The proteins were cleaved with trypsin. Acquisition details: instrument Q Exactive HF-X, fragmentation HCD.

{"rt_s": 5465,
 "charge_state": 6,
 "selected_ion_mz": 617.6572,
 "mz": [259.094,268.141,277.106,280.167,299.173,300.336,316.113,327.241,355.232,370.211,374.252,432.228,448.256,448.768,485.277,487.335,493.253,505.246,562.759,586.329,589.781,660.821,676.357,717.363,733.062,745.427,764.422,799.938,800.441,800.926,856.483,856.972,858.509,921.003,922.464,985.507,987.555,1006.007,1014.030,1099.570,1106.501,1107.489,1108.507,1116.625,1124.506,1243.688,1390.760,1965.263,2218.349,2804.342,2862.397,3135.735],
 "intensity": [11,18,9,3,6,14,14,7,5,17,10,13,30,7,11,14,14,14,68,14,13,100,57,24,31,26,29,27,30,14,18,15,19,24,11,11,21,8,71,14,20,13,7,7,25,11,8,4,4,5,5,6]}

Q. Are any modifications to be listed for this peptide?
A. Yes, list cyclisation to pyroglutamate on the N-terminus.

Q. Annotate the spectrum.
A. 374.252 [y3 +KAR], 487.335 [y4 +L], 745.427 [y6 +EE], 858.509 [y7 +L], 987.555 [y8 +E], 1243.688 [y10 +QK], 1390.760 [y11 +F], 764.422 [y12²⁺ +H], 799.938 [y13²⁺ +A], 856.483 [y14²⁺ +I], 921.003 [y15²⁺ +E], 985.507 [y16²⁺ +E], 1014.030 [y17²⁺ +G], 676.357 [y17³⁺], 733.062 [y19³⁺ +GI], 268.141 [b2 +[Gln->pyro-Glu]-QR], 493.253 [b4 +PQ], 922.464 [b7 +WKD], 505.246 [b8²⁺ +S], 1124.506 [b9 +D], 562.759 [b9²⁺], 660.821 [b11²⁺ +PV], 717.363 [b12²⁺ +L], 485.277 [y8-H2O²⁺], 1106.501 [b9-H2O], 1107.489 [b9-NH3], 259.094 [int. EE], 299.173 [int. AGIG], 316.113 [int. GEE], 355.232 [int. LAGI], 800.441 [y13²⁺ isotope]

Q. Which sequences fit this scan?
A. [Gln->pyro-Glu]-QRPQWKDSDPVLAGIGEEIAHFQKELEELKAR
Assignment confidence: high

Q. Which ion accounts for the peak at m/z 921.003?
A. At m/z 921.003: y15²⁺, corresponding to the last 15 residues (EIAHFQKELEELKAR), charge 2+.

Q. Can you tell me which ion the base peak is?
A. Ion b11²⁺ is the peak at m/z 660.821: the first 11 residues (QRPQWKDSDPV), charge 2+.

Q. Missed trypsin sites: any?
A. Uncut after K6, K24 and K30; total 3.